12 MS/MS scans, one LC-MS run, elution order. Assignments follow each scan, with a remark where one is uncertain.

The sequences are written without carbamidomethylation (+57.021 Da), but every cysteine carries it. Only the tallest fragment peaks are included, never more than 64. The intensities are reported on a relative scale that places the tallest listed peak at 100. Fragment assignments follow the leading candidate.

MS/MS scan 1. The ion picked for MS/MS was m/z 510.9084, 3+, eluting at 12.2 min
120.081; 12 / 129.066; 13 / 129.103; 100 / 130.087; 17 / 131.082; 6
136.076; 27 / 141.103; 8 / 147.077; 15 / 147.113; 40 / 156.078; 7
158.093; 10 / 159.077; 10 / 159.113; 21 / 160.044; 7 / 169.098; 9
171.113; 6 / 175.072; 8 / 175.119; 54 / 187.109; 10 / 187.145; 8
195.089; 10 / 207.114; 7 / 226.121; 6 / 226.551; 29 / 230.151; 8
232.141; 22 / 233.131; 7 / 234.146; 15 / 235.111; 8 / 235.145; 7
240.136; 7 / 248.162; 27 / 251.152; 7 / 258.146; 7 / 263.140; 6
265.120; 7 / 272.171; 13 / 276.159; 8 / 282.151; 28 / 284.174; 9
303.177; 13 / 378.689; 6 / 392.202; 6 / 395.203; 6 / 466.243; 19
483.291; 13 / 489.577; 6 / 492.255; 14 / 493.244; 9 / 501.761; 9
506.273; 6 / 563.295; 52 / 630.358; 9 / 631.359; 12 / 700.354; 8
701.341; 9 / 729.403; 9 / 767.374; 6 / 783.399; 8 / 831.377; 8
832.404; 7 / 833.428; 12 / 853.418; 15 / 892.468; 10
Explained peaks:
y1 +R 175.12
y3 +GA 303.18
y4 +Y 466.24
y5 +P 563.30
y5(2+) 282.15
y6 +H 700.35
b2 +SS 175.07
b8 831.38
y1-NH3 158.09
b8-CH4SO 767.37
a2 147.08
p-CH4SO(3+) 489.58
immonium Y 136.08
Possible peptides: {"SSTGHTIM[+15.9949]HPYGAR": "90%"}
PTMs: oxidation on M8 | Mass error: -0.7 ppm | Explained intensity: 28% | Bonds covered: 6 of 13 | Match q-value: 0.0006 | Residues whose order the peaks leave open: T3-M8, G12-A13

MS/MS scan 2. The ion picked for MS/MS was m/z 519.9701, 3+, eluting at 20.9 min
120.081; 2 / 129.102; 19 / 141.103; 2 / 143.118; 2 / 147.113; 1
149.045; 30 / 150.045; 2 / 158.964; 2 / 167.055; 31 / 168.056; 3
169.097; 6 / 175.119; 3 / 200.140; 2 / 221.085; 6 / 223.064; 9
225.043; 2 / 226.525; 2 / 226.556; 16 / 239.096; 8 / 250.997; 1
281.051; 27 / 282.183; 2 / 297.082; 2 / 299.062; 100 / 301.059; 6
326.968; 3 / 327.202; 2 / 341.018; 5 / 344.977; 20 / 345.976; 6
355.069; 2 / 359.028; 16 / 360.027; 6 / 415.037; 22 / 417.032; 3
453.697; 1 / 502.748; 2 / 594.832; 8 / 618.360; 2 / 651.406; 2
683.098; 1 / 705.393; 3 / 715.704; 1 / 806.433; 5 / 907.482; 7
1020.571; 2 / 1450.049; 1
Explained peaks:
y1 +R 175.12
y5 618.36
y6 +S 705.39
y7 +T 806.43
y8 +T 907.48
y9 +I 1020.57
y11(2+) +PA 594.83
b2 +AK 200.14
b7 651.41
b3-H2O(2+) 120.08
Possible peptides: {"AKGIPAITTSSKVER": "90%"}
PTMs: none | Mass error: -0.1 ppm | Explained intensity: 9% | Bonds covered: 8 of 14 | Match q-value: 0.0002 | Residues whose order the peaks leave open: A1-K2, G3-I4, P5-A6, S11-E14

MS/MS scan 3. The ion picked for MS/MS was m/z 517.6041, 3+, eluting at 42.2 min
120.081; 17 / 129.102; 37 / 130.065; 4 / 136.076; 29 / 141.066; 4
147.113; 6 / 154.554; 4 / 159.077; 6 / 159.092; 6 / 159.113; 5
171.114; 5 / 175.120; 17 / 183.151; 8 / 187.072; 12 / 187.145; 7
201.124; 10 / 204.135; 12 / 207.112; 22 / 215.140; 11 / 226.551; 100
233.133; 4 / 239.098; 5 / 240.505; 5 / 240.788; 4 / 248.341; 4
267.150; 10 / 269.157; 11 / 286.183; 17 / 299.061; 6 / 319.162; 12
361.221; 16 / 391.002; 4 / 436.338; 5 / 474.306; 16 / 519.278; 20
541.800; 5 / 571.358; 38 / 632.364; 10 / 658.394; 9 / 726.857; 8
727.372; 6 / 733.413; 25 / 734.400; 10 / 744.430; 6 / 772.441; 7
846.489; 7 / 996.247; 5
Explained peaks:
y1 +R 175.12
y3 +SV 361.22
y4 +L 474.31
y5 +P 571.36
y5(2+) 286.18
y6 +S 658.39
y7 +N 772.44
a2 207.11
immonium Y 136.08
immonium W 159.09
Possible peptides: {"AYKTWENSPLSVR": "99%"}
PTMs: none | Mass error: +1.0 ppm | Explained intensity: 29% | Bonds covered: 6 of 12 | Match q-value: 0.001 | Residues whose order the peaks leave open: A1-E6, S11-V12

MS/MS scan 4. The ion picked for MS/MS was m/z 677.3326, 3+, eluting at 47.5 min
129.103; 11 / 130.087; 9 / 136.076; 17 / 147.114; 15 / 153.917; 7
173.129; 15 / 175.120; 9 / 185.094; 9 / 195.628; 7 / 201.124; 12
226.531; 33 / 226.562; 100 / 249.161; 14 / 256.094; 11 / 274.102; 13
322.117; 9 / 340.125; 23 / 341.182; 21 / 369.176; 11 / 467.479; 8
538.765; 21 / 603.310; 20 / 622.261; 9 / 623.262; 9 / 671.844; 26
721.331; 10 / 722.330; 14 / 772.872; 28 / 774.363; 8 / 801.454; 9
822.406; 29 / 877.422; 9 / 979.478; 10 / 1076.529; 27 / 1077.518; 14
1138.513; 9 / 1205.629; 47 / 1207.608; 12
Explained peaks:
y1 +K 147.11
y10 1205.63
y10(2+) 603.31
y11(2+) +H 671.84
y13(2+) +SD 772.87
y14(2+) +V 822.41
b3 +EGS 274.10
b11 1138.51
y1-H2O 129.10
y1-NH3 130.09
b3-H2O 256.09
b4-H2O 369.18
internal SDH-H2O 322.12
internal SDH 340.13
Possible peptides: {"EGSLVSDHPDTVDRDFLK": "90%"}
PTMs: none | Mass error: +0.4 ppm | Explained intensity: 39% | Bonds covered: 7 of 17 | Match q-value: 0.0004 | Residues whose order the peaks leave open: E1-S3, S6-D7, P9-T11, V12-L17

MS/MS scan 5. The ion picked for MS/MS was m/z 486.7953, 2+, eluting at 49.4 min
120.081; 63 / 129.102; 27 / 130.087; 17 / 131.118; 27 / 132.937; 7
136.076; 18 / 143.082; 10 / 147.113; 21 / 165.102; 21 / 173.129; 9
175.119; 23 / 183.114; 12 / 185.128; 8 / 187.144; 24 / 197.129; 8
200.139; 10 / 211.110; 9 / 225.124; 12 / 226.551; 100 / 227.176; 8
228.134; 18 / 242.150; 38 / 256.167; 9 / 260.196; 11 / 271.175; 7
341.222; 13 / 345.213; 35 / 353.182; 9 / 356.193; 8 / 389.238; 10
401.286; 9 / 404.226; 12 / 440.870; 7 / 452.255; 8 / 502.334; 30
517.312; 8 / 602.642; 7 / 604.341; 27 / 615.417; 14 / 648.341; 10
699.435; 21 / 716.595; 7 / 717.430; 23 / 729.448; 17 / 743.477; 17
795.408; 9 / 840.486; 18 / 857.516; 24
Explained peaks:
y1 +R 175.12
y4 +AGT 404.23
y5 +I 517.31
y6 +S 604.34
y7 +L 717.43
b2 +AA 143.08
b3 +L 256.17
Possible peptides: {"AALLSIAGTR": "90%"}
PTMs: none | Mass error: -0.3 ppm | Explained intensity: 13% | Bonds covered: 6 of 9 | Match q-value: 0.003 | Residues whose order the peaks leave open: A7-T9

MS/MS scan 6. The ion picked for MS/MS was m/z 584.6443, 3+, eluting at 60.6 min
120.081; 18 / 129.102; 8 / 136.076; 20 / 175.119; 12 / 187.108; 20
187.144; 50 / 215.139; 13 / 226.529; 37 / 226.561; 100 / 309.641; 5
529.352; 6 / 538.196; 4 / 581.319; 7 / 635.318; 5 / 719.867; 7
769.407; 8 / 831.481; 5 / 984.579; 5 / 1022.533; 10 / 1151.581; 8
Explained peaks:
y1 +R 175.12
y8 1022.53
y9 +E 1151.58
y12(2+) +TSV 719.87
y13(2+) +V 769.41
b2 +TI 215.14
a2 187.14
immonium F 120.08
Possible peptides: {"TIVTSVETFNKELDR": "90%"}
PTMs: none | Mass error: +0.5 ppm | Explained intensity: 36% | Bonds covered: 5 of 14 | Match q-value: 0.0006 | Residues whose order the peaks leave open: T1-I2, T4-V6, T8-D14

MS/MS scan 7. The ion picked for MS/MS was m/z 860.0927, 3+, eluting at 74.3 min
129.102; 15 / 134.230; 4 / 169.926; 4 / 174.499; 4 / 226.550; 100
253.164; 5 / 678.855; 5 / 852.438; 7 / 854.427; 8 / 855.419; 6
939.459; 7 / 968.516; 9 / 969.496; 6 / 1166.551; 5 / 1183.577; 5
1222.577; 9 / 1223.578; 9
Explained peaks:
y7 939.46
y10 +GPE 1222.58
b7 855.42
b8 +L 968.52
b11(2+) +KEM 678.86
b2-NH3 253.16
p-NH3(3+) 854.43
y10 iso1 1223.58
Possible peptides: {"IRPTEEELKEMGPEFNELFNR": "60%"}

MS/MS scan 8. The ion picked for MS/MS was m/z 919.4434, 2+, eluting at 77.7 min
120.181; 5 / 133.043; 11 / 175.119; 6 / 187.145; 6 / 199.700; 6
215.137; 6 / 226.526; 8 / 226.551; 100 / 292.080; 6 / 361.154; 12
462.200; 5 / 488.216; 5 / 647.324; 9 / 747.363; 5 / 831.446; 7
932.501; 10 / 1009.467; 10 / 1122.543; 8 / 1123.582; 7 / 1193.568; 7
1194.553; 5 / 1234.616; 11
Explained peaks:
y1 +R 175.12
y7 747.36
y9 +FD 1009.47
y10 +L 1122.54
y11 +A 1193.57
b2 +TL 215.14
a2 187.15
Possible peptides: {"TLEETAALFDGEDISAR": "85%"}
PTMs: none | Mass error: -1.0 ppm | Explained intensity: 19% | Bonds covered: 6 of 16 | Residues whose order the peaks leave open: T1-L2, E3-A6, F9-D10, G11-A16

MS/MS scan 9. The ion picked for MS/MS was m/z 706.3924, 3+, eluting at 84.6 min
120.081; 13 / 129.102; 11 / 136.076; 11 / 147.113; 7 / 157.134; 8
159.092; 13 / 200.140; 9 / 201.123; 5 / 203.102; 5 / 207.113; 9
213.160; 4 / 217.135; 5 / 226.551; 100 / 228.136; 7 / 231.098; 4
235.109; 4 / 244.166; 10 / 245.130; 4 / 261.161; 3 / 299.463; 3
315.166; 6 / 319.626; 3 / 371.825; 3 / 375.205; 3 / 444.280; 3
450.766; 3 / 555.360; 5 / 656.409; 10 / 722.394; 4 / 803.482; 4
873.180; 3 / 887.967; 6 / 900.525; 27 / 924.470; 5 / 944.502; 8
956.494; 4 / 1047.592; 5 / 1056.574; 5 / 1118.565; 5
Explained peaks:
y5 555.36
y6 +T 656.41
y7 +F 803.48
y8 +P 900.53
y8(2+) 450.77
b2 +TE 231.10
b10 1118.57
a2 203.10
immonium F 120.08
Possible peptides: {"TEESSIKPFVVPFTGPLIR": "90%"}
PTMs: none | Mass error: -0.7 ppm | Explained intensity: 22% | Bonds covered: 6 of 18 | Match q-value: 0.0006 | Residues whose order the peaks leave open: T1-E2, E3-V10, G15-R19

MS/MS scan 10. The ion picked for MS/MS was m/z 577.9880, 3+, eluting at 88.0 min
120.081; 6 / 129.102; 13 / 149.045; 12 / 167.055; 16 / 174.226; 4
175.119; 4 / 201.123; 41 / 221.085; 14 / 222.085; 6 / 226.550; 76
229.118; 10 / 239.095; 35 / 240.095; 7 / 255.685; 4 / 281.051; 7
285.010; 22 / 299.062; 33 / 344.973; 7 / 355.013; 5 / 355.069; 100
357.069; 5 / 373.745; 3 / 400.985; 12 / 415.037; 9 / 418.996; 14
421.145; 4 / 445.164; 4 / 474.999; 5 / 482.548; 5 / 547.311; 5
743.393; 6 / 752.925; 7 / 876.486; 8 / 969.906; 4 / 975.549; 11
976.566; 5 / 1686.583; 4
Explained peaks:
y1 +R 175.12
y8 876.49
y9 +V 975.55
b2 +DI 229.12
a2 201.12
Possible peptides: {"DILDTAKVDLTSLATR": "90%"}
PTMs: none | Mass error: +0.4 ppm | Explained intensity: 14% | Bonds covered: 4 of 15 | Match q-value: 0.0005 | Residues whose order the peaks leave open: D1-I2, L3-K7, D9-T15

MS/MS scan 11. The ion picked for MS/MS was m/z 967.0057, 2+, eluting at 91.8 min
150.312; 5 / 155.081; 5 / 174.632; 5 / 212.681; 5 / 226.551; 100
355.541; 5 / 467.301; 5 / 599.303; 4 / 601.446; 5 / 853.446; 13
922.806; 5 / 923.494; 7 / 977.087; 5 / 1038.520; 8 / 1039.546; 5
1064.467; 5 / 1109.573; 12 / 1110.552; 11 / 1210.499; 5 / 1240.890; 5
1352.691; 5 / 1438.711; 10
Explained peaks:
y8 923.49
y9 +D 1038.52
y10 +A 1109.57
y13 +SEL 1438.71
y16(2+) +PGL 853.45
Possible peptides: {"AGVPGLSELADSTVFSQVR": "90%"}
PTMs: none | Mass error: +0.8 ppm | Explained intensity: 21% | Bonds covered: 5 of 18 | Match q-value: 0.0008 | Residues whose order the peaks leave open: A1-V3, P4-L6, S7-L9, S12-R19

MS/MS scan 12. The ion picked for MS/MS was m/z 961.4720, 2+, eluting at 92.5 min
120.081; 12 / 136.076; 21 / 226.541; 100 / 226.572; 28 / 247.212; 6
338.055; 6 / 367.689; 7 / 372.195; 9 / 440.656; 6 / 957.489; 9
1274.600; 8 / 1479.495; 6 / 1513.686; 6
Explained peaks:
y9 957.49
y12 +ADM 1274.60
b3 +[-17.0265]-QIF 372.20
immonium F 120.08
immonium Y 136.08
Possible peptides: {"[-17.0265]-QIFYLADMGTTTEHLAK": "60%"}

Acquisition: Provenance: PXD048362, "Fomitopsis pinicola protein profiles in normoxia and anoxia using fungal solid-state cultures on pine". Sample source (organism): Fomitopsis pinicola. The proteins had been digested by trypsin. Acquired on Orbitrap Exploris 480.